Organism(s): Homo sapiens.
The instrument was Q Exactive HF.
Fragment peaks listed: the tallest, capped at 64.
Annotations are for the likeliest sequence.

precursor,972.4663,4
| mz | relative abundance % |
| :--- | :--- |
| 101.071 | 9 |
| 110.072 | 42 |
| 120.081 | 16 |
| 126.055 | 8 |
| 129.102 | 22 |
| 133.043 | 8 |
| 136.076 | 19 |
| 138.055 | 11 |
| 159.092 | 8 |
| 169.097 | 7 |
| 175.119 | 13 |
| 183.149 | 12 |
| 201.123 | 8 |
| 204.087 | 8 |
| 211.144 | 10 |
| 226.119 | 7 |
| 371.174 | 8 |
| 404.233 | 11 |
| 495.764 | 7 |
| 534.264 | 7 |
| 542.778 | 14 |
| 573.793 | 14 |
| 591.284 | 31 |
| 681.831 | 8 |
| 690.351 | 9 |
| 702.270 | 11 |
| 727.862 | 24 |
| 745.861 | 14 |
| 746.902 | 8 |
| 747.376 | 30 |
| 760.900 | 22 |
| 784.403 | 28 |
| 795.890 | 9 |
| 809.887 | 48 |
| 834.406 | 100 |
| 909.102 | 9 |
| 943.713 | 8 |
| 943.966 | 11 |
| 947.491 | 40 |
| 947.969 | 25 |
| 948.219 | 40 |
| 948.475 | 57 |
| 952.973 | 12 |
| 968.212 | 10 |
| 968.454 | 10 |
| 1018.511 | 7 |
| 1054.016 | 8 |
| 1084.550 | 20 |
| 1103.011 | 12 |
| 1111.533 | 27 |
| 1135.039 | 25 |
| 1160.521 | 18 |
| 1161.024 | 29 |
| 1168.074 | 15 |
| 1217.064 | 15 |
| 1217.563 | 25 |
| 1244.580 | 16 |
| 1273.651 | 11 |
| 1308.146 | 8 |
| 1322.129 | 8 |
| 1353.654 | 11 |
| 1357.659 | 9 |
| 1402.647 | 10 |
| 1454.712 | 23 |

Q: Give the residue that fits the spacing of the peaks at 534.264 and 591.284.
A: Gap 57.020: glycine (G), residue mass 57.021.

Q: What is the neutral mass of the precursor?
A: The expression (m/z − 1.00728) × 4 evaluates to 3885.836 Da.

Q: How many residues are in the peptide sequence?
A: Its length is 34 residues.

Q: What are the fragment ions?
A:
175.12: y1
534.26: y5
591.28: y6
690.35: y7
747.38: y8
834.41: y9
947.49: y10
1084.55: y11
542.78: y11^2
1244.58: y12
1357.66: y13
1454.71: y14
727.86: y14^2
784.40: y15^2
1135.04: y21^2
1018.51: b8
573.79: b9^2
681.83: b11^2
745.86: b12^2
809.89: b13^2
1103.01: b18^2
1160.52: b19^2
1217.06: b20^2
1322.13: b22^2
404.23: b7-H3PO4^2
760.90: b13-H3PO4^2
1054.02: b18-H3PO4^2
1111.53: b19-H3PO4^2
1168.07: b20-H3PO4^2
947.97: parent-H3PO4^4
968.21: parent-NH3^4
183.15: internal-LP-CO
201.12: internal-LS
211.14: internal-LP
226.12: internal-QP
371.17: internal-PSW
702.27: internal-PSWTDD
101.07: Q immonium
110.07: H immonium
133.04: C(cam) immonium
159.09: W immonium
948.22: parent-H3PO4^4 M+1
948.48: parent-H3PO4^4 M+2
968.45: parent-NH3^4 M+1
1161.02: b19^2 M+1
1217.56: b20^2 M+1

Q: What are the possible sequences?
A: [Acetyl]-AAQRRS[Phospho]LLQSEQQPSWTDDLPLC[Carbamidomethyl]HLSGVGSASNR (confident)

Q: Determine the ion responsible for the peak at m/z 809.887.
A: m/z 809.887 is identified as b13^2, representing the first 13 residues (AAQRRSLLQSEQQ), charge 2+.